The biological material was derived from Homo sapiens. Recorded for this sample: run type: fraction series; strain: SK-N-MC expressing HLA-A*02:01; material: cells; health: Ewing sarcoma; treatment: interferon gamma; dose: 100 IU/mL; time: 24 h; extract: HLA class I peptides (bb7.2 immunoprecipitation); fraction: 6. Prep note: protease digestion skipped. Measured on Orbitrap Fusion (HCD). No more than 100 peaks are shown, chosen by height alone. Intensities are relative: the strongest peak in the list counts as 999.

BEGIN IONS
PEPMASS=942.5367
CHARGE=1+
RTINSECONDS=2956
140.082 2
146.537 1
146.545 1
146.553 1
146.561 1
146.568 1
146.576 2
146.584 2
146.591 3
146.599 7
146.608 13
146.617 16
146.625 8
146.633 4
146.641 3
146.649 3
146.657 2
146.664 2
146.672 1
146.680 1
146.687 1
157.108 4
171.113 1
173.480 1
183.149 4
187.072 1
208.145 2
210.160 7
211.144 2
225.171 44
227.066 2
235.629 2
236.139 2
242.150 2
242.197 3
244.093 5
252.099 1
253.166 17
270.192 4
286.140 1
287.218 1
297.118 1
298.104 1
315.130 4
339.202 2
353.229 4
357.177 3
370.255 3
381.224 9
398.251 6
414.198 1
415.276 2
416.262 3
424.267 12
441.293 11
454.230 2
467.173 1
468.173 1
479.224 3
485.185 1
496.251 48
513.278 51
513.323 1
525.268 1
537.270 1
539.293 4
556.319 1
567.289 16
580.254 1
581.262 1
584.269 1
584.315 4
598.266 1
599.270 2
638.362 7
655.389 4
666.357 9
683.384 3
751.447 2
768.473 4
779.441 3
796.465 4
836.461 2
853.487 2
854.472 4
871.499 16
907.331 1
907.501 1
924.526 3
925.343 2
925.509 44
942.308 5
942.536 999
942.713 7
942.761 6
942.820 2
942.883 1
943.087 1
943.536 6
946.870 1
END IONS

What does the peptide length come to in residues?
The peptide is 9 residues long.

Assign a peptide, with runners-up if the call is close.
RLQDAVLGA (secure, 99%)

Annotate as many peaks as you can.
parent 942.536
b4 513.278
b4-17 496.251
parent-17 925.509
b5-17 567.289
b6-17 666.357
b3 398.251
int. QD 244.093
int. QDA 315.130
b5 584.315
b7 796.465
b2 270.192
a7 768.473
a6 655.389
parent-18 924.526
a3 370.255
a2 242.197
b6 683.384
b7-17 779.441
int. LQD 357.177
b8 853.487
y3-18 242.150
b8-17 836.461
int. QDAV 414.198
int. DAV 286.140
int. AV 171.113
int. DA 187.072
a5 556.319

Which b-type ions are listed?
b2, b3, b4, b5, b6, b7 and b8.